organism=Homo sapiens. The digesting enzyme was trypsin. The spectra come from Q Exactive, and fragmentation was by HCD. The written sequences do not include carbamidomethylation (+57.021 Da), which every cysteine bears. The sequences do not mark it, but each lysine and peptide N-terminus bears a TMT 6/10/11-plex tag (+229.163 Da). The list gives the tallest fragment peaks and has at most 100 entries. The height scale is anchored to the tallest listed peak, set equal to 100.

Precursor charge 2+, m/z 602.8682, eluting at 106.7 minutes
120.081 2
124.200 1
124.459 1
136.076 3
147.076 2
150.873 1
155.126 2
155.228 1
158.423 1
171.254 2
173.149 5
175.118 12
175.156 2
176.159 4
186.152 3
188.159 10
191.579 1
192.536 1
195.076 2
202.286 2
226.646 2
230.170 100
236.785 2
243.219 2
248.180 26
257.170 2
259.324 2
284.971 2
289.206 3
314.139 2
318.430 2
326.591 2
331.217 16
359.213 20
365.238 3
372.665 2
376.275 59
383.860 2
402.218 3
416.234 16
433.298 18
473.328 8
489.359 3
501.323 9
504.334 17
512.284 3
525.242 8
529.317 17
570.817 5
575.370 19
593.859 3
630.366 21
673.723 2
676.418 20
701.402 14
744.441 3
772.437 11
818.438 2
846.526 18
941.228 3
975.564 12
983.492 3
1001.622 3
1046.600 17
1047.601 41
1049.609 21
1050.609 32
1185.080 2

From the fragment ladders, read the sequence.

The precursor appears at m/z 602.8682 with charge 2+; its neutral mass is 1203.722 Da.

Reading from the C-terminal end, the y series starts at water plus a proton (19.018):
y1 376.275: +357.257 = K(+229.16)
y2 433.298: +57.023 = G
y3 504.334: +71.036 = A
y4 575.370: +71.036 = A
y5 676.418: +101.048 = T
y7 846.526: +170.108 = maybe A + V, or G + L/I; order not shown
Interval from the last y ion to the full peptide (MH+): 358.20 = E with the terminal +229.16

Stepping through the b ions from the N-terminus, beginning from a proton (1.007):
b1 359.213: +358.206 = E with the terminal +229.16
b2 416.234: +57.021 = G
b3 529.317: +113.083 = L/I
b4 630.366: +101.049 = T
b5 701.402: +71.036 = A
b6 772.437: +71.035 = A
Whole peptide (MH+, less water) minus the last b ion: 414.28 = maybe G + K(+229.16); order not shown

EGLTAAGK matches; calculated mass 1203.723 Da. The ladders do not distinguish L from I.

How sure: 99%
Peak labels: 376.28 (y1 +K), 433.30 (y2 +G), 504.33 (y3 +A), 575.37 (y4 +A), 676.42 (y5 +T), 846.53 (y7 +GL), 359.21 (b1 +E), 416.23 (b2 +G), 529.32 (b3 +L), 630.37 (b4 +T), 701.40 (b5 +A), 772.44 (b6 +A), 331.22 (a1), 501.32 (a3), 744.44 (a6), 593.86 (precursor-H2O 2+), 230.17 (intact tag)